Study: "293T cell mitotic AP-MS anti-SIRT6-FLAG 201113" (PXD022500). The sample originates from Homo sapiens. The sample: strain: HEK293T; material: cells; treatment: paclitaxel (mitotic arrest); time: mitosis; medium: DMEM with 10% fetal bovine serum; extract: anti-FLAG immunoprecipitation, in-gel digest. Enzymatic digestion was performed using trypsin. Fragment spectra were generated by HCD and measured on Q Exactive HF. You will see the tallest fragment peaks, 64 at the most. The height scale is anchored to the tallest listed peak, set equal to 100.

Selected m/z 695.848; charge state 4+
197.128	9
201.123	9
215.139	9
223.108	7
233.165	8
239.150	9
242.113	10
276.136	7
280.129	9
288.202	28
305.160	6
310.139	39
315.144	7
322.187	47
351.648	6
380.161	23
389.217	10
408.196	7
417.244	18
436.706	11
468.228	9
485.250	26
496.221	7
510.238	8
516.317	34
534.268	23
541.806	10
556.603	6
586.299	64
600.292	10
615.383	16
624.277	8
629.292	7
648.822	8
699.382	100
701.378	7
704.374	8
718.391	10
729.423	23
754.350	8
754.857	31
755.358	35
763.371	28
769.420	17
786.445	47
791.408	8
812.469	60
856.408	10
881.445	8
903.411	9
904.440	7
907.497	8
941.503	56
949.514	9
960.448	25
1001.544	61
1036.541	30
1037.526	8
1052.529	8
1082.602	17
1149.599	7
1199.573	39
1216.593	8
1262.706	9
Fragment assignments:
* 322.19 = y2
* 485.25 = y3
* 586.30 = y4
* 699.38 = y5
* 812.47 = y6
* 941.50 = y7
* 1216.59 = b10
* 763.37 = b13++
* 856.41 = b14++
* 305.16 = y2-NH3
* 468.23 = y3-NH3
* 1052.53 = y8-NH3
* 239.15 = b2-H2O
* 1199.57 = b10-NH3
* 600.29 = b10-NH3++
* 648.82 = b11-NH3++
* 754.86 = b13-NH3++
* 197.13 = int LT-H2O
* 215.14 = int LT
* 310.14 = int DPP
* 315.14 = int WQ
* 496.22 = int PPDW
* 624.28 = int PPDWQ
* 755.36 = b13-NH3++ iso1
Best hit: QKPNLGK(+57.02)YDDPPDWQEILTYFR
Conf.: 15%
Other contenders: (+57.02)-QKPNLGKYDDPPDWQEILTYFR (confidence 5%); QKPNLGKYD(+57.02)DPPDWQEILTYFR (confidence 5%); QKPNLGKYDD(+57.02)PPDWQEILTYFR (confidence 5%)